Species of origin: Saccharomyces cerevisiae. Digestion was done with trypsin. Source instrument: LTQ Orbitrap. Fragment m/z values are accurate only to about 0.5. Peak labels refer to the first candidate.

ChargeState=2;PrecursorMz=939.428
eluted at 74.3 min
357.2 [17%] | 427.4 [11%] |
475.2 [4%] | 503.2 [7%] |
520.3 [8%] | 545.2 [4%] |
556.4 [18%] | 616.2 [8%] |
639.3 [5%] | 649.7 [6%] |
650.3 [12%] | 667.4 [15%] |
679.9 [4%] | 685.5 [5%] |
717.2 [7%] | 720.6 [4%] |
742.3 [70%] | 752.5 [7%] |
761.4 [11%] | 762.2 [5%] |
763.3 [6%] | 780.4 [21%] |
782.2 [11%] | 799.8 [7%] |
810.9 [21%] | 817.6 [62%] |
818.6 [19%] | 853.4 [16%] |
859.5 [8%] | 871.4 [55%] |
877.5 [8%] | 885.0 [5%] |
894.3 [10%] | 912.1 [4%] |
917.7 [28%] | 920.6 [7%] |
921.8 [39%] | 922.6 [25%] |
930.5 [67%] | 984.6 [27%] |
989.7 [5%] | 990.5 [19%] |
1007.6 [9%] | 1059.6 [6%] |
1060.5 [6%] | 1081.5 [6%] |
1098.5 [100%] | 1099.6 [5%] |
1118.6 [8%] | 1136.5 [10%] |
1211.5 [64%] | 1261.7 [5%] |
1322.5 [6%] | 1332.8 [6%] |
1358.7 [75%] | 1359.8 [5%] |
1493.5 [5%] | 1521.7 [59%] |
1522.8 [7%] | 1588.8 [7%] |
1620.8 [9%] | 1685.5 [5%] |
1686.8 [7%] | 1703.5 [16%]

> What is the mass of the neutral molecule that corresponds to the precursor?
The expression (m/z − 1.00728) × 2 evaluates to 1876.841 Da.

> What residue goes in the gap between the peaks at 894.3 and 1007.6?
Peak-to-peak difference 113.3; matches leucine or isoleucine (L/I), residue mass 113.1.

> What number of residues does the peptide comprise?
It contains 15 residues.

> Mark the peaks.
y3+ at 427.4, y4+ at 556.4, y5+ at 685.5, y6+ at 742.3, y7+ at 871.4, y8+ at 984.6, y9+ at 1098.5, y10+ at 1211.5, y11+ at 1358.7, y11++ at 679.9, y12+ at 1521.7, y12++ at 761.4, y13+ at 1620.8, y13++ at 810.9, y14++ at 859.5, b3+ at 357.2, b4+ at 520.3, b5+ at 667.4, b6+ at 780.4, b7+ at 894.3, b8+ at 1007.6, b9+ at 1136.5, b13+ at 1588.8, y7-H2O+ at 853.4, y9-NH3+ at 1081.5, b5-NH3+ at 650.3, b7-NH3+ at 877.5, b8-NH3+ at 990.5, b9-H2O+ at 1118.6, b14-NH3+ at 1686.8, a5+ at 639.3, parent-H2O++ at 930.5, y9+ iso1 at 1099.6, y11+ iso1 at 1359.8, y12+ iso1 at 1522.8

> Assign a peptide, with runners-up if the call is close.
C[+57.0215]PVYFINIEGEEHDR
Match confidence: confident, 99%
Not ruled out: none found

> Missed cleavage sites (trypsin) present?
It has none.

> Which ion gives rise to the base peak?
The ion y9+ accounts for m/z 1098.5: the last 9 residues (NIEGEEHDR), charge 1+.

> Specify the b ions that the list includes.
b3, b4, b5, b6, b7, b8, b9 and b13.

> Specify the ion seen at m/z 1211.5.
m/z 1211.5 is y10+: the last 10 residues (INIEGEEHDR), charge 1+.